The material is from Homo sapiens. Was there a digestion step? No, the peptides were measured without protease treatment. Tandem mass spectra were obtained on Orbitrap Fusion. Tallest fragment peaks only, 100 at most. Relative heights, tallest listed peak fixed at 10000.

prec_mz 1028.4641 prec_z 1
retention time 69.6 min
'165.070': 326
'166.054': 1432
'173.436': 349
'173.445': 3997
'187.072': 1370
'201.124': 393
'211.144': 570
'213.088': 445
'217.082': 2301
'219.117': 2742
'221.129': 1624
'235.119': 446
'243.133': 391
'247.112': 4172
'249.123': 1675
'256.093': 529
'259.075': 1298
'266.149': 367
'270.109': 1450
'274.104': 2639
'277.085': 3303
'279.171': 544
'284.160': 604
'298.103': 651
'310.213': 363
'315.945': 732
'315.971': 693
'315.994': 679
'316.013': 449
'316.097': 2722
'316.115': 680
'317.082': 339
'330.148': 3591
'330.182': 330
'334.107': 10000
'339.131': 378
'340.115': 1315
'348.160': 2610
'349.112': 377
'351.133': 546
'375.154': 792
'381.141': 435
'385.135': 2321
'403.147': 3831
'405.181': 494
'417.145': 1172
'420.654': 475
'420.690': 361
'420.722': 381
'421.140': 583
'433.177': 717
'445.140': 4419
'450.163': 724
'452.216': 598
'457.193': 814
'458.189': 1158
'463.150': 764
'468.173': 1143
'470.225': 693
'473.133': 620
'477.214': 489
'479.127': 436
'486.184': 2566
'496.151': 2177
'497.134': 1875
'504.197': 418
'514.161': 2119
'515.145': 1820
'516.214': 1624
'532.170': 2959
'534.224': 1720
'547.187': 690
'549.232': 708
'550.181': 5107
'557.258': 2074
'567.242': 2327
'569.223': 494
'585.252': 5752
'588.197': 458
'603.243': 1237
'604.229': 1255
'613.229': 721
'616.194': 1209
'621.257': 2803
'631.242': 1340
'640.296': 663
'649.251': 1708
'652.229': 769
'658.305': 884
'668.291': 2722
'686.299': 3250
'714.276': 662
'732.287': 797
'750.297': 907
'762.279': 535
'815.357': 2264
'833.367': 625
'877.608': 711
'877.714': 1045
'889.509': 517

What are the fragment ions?
279.171 = y2, 217.082 = b2, 274.104 = b3, 403.147 = b4, 550.181 = b5, 649.251 = b6, 750.297 = b7, 385.135 = b4-H2O, 486.184 = b5-CH4SO, 532.170 = b5-H2O, 585.252 = b6-CH4SO, 631.242 = b6-H2O, 686.299 = b7-CH4SO, 732.287 = b7-H2O, 833.367 = b8-CH4SO, 375.154 = a4, 621.257 = a6

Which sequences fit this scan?
SEGEM[Oxidation]VTFI (confidence 0.99)

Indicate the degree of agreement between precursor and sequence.
Compared with the calculated m/z (1028.4605), the error amounts to +3.5 ppm.